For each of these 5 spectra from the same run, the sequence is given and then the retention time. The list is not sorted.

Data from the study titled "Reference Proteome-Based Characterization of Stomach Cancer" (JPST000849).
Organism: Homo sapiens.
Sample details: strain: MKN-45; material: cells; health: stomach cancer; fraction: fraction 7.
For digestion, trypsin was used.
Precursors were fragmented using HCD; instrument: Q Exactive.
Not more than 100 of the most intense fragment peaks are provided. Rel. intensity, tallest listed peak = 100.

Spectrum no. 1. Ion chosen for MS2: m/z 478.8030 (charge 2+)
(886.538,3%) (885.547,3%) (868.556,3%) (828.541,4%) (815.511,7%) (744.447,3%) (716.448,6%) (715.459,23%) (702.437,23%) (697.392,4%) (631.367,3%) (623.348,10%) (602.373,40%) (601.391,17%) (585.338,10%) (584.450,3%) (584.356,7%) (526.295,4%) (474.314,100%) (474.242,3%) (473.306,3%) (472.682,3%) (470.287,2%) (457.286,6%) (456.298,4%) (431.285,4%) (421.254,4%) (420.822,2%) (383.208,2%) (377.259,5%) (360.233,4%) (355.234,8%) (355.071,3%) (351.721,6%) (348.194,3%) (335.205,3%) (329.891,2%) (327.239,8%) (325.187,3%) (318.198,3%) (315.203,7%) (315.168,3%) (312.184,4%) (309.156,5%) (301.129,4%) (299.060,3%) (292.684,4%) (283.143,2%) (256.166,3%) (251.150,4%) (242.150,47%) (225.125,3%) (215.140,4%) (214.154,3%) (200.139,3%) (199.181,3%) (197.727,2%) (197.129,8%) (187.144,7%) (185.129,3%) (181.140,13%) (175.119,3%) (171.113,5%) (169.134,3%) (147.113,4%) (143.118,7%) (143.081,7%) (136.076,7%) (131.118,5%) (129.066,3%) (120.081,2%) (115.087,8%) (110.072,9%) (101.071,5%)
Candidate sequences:
1. AGLLQPPVR[+6.0201] - 99%
Interpreted peaks: a(2) at 101.071; b(2) at 129.066; internal GL-CO at 143.118; internal PV-CO at 169.134; internal GL at 171.113; y(1) at 181.140; internal PV at 197.129; a(3) at 214.154; b(3) at 242.150; a(4) at 327.239; b(4) at 355.234; y(3)-NH3 at 360.233; y(3) at 377.259; y(4)-NH3 at 457.286; precursor-NH3^2+ at 470.287; y(4) at 474.314; y(5) at 602.373; y(6) at 715.459; y(7) at 828.541
RT: 55.1 min

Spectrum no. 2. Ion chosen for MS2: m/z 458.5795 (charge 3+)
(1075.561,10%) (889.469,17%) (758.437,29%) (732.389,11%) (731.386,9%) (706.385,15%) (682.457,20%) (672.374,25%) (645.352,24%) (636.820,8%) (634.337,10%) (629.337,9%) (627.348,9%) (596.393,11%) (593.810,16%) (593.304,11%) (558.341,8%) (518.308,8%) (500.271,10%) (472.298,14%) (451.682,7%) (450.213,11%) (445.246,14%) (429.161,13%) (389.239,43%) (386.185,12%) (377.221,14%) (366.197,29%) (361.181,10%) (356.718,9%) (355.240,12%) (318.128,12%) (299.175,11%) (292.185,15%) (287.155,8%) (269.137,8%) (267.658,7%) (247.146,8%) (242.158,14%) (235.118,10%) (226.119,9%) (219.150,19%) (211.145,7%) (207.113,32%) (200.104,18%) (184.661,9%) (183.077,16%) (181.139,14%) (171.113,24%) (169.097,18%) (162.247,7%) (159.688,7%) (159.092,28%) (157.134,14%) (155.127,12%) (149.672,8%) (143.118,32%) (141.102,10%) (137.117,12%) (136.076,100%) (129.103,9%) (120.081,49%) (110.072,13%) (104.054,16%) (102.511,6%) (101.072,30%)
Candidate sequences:
1. VAQWMIQQPHK[+8.0142] - 99%
Interpreted peaks: imm. Q at 101.072; imm. M at 104.054; imm. H at 110.072; y(1)-H2O at 137.117; a(2) at 143.118; y(1) at 155.127; imm. W at 159.092; b(2) at 171.113; y(2) at 292.185; b(3) at 299.175; internal AQW at 386.185; y(3) at 389.239; y(7)^2+ at 445.246; y(4)-NH3 at 500.271; y(9)-NH3^2+ at 593.810; y(5) at 645.352; y(6) at 758.437; y(7) at 889.469; y(8) at 1075.561
RT: 51.8 min

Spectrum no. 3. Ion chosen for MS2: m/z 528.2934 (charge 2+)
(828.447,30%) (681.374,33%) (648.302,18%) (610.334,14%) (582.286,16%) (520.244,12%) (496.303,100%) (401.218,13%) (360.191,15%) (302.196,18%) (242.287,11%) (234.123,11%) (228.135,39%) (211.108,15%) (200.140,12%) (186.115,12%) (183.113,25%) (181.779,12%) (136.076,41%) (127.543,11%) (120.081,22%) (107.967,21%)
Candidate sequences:
1. LNFANPPFK[+8.0142] - 99%
Interpreted peaks: imm. F at 120.081; a(2) at 200.140; b(2)-NH3 at 211.108; b(2) at 228.135; y(2) at 302.196; y(4) at 496.303; y(5) at 610.334; y(6) at 681.374; y(7) at 828.447
RT: 74.2 min

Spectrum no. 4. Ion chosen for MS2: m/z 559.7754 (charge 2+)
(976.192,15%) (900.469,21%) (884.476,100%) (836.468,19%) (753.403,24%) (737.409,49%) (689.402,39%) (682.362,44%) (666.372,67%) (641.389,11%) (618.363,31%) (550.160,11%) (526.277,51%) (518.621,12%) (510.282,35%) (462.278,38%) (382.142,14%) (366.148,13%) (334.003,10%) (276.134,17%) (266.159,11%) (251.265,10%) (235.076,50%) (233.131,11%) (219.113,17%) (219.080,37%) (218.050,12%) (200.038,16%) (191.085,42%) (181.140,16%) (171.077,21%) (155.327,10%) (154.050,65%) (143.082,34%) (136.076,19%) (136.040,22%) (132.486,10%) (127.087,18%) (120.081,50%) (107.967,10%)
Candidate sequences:
1. SM[+15.9949]FAGVPTMR[+6.0201] - 95%
2. SMFAGVPTM[+15.9949]R[+6.0201] - 5%
Same sequence; the site is what is uncertain.
Interpreted peaks, taking the likeliest candidate: imm. F at 120.081; b(2)-CH4SO at 171.077; y(1) at 181.140; b(2) at 235.076; internal FAG at 276.134; internal M[+15.9949]FA at 366.148; b(3) at 382.142; y(4) at 510.282; y(6) at 666.372; y(7) at 737.409; y(8) at 884.476
RT: 83.0 min

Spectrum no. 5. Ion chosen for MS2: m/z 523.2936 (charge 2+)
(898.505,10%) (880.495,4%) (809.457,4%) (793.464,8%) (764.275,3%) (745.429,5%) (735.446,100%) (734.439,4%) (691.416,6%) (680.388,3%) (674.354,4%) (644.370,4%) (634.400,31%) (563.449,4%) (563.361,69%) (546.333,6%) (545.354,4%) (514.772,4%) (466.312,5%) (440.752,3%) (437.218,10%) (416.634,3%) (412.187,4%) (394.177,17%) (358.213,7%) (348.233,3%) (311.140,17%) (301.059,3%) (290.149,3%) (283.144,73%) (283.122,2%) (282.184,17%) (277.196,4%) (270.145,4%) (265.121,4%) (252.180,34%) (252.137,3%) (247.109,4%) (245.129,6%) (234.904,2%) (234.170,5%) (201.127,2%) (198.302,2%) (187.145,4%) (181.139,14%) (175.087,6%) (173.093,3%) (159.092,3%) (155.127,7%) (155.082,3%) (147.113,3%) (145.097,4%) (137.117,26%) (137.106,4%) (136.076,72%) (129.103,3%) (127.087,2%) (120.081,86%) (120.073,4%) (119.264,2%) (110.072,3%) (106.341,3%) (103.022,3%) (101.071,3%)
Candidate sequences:
1. FYTAPTAIR[+6.0201] - 99%
Interpreted peaks: imm. F at 120.081; imm. Y at 136.076; internal TA-CO at 145.097; internal TA-H2O at 155.082; internal TA at 173.093; y(1) at 181.139; internal YT-H2O at 247.109; internal TAP-H2O at 252.137; internal YT at 265.121; internal TAP at 270.145; y(2)-NH3 at 277.196; y(5)^2+ at 282.184; a(2) at 283.144; b(2) at 311.140; y(3)-NH3 at 348.233; b(3)-H2O at 394.177; b(3) at 412.187; y(8)-H2O^2+ at 440.752; y(4) at 466.312; y(5)-H2O at 545.354; y(5)-NH3 at 546.333; y(5) at 563.361; y(6) at 634.400; y(7) at 735.446; y(8)-H2O at 880.495; y(8) at 898.505
RT: 51.1 min